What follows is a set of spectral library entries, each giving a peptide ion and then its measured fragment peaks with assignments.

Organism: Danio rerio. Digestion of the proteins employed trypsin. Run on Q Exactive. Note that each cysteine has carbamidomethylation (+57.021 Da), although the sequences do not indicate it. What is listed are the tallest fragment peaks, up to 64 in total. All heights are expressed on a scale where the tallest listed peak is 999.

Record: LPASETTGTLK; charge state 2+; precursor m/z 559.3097
86.097: 999 (immonium L/I)
129.102: 388 (y1-H2O)
354.126: 379
147.112: 302 (y1)
502.765: 279 (y10^2+)
84.081: 251 (immonium K-NH3)
673.362: 247
175.119: 243
836.432: 230 (y8)
110.071: 230
907.470: 215 (y9)
130.086: 202 (y1-NH3)
217.082: 199
585.813: 198
159.112: 190
200.139: 172
141.102: 164
189.086: 163
187.107: 162
545.304: 151
84.045: 136 (immonium E-H2O)
169.096: 129
101.071: 125
183.149: 117 (a2)
223.154: 116
331.124: 113
102.055: 105 (immonium E)
120.081: 103
173.128: 98
87.056: 95
251.150: 94
643.326: 93
786.440: 93
900.489: 90
199.180: 87
258.144: 86
493.759: 80 (y10-H2O^2+)
244.166: 80
620.364: 76 (y6)
243.093: 68
1004.527: 67 (y10)
500.759: 66
201.123: 64
432.217: 64
215.138: 63
211.143: 62 (b2)
450.235: 62
88.040: 61
186.086: 60
228.133: 59
656.340: 56
129.066: 56
197.127: 55
831.418: 54
286.138: 54
171.076: 54
244.210: 53
240.133: 53
857.452: 52
260.196: 51 (y2)
244.094: 51
372.138: 50
136.075: 50
233.164: 45
ID confidence: confident, 99%

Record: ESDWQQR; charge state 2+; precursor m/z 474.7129
86.097: 999
175.119: 746 (y1)
70.066: 648
159.091: 644 (immonium W)
129.102: 632
431.235: 574 (y3)
72.081: 527
84.081: 408
303.177: 378 (y2)
110.071: 363
147.112: 353
102.055: 344 (a1)
381.006: 318
84.045: 290 (immonium E-H2O)
88.040: 271 (immonium D)
201.123: 249
617.313: 241 (y4)
173.128: 239
414.209: 231 (y3-NH3)
472.181: 219
171.076: 200
101.071: 196 (immonium Q)
130.086: 188
104.053: 173
260.196: 163
189.087: 156 (a2)
732.340: 155 (y5)
217.081: 139 (b2)
288.202: 139
199.071: 138 (b2-H2O)
136.075: 135
120.081: 132
203.102: 130
74.061: 129
286.149: 123 (y2-NH3)
267.115: 123
552.276: 119
126.055: 115
216.098: 113
159.076: 110
215.138: 109
199.108: 103
389.688: 103
274.119: 102
183.113: 98
227.102: 97
130.065: 96
502.250: 96
231.097: 93
181.060: 83
187.106: 83
187.086: 80
258.144: 80
375.692: 80
115.086: 79
158.092: 78 (y1-NH3)
681.322: 74
655.345: 73
292.135: 72
185.164: 71
187.071: 70
185.092: 69
284.102: 67
131.082: 66
ID confidence: confident, 99%

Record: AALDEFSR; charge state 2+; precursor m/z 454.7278
198.149: 999
86.097: 640 (immonium L/I)
653.288: 272 (y5)
115.087: 242 (a2)
538.261: 183 (y4)
143.081: 151 (b2)
766.372: 122 (y6)
120.081: 96 (immonium F)
409.219: 94 (y3)
72.081: 91
136.076: 85
157.133: 77 (AL-CO internal)
175.119: 68 (y1)
70.066: 67
341.150: 65
129.102: 56
229.118: 53 (LD internal)
110.072: 48
68.985: 43
233.165: 42
201.123: 42 (LD-CO internal)
147.113: 37
100.076: 36
84.081: 36
410.210: 34
140.143: 33
102.055: 32 (immonium E)
340.147: 31 (LDE-H2O internal)
262.150: 30 (y2)
245.077: 26 (DE internal)
185.128: 26 (AL internal)
245.124: 25 (y2-NH3)
88.040: 24 (immonium D)
211.144: 23
520.252: 22 (y4-H2O)
120.067: 21
646.350: 21
84.045: 20 (immonium E-H2O)
183.113: 20
130.086: 18
358.161: 17 (LDE internal)
185.165: 17
74.061: 17
87.056: 16
215.138: 16
635.275: 16 (y5-H2O)
375.134: 16
197.129: 15
494.271: 15
158.092: 14 (y1-NH3)
508.272: 14
256.165: 13 (b3)
116.071: 13
342.206: 13
837.412: 13 (y7)
181.097: 13
172.071: 12
392.193: 12 (y3-NH3)
143.118: 12
533.266: 12
260.197: 11
169.133: 11
101.071: 11
226.118: 11
ID confidence: confident, 99%